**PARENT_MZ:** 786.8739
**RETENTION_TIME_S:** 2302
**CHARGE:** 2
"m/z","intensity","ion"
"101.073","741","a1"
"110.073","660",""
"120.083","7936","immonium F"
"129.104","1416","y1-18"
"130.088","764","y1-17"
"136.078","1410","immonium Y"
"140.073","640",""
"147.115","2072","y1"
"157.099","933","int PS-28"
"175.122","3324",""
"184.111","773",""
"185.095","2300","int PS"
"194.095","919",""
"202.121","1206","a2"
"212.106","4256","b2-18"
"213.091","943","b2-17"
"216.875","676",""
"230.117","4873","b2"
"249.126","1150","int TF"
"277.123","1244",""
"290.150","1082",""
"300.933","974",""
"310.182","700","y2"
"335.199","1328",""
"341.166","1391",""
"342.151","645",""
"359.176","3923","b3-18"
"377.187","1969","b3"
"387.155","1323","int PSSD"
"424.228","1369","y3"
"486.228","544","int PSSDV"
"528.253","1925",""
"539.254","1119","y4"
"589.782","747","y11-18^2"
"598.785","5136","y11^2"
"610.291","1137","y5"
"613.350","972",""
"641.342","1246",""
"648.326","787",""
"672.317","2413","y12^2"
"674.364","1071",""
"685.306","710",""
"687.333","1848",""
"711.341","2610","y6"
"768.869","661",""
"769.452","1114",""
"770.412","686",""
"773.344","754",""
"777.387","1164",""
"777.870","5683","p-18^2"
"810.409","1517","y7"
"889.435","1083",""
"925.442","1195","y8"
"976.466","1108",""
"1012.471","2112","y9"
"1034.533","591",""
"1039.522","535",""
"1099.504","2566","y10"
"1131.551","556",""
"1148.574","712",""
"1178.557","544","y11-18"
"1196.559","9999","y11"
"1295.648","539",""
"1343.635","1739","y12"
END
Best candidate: QTFPSSDVTADNYK [0.99]
Modified residues: none
Theoretical neutral mass: 1571.7104 Da
Intensity explained: 71%
Residues the ladder does not order: Q1-T2

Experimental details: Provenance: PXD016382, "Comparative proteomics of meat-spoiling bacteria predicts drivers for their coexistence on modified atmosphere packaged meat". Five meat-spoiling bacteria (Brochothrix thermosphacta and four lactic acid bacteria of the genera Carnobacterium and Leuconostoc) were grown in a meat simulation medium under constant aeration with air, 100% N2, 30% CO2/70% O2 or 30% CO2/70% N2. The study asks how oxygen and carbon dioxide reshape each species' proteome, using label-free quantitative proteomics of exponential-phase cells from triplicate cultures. Recorded for this sample: material: bacterial cells; medium: meat simulation medium; time: exponential growth phase. The protein sample was treated with trypsin for digestion. The instrument was Q Exactive HF-X, and the fragmentation method was HCD.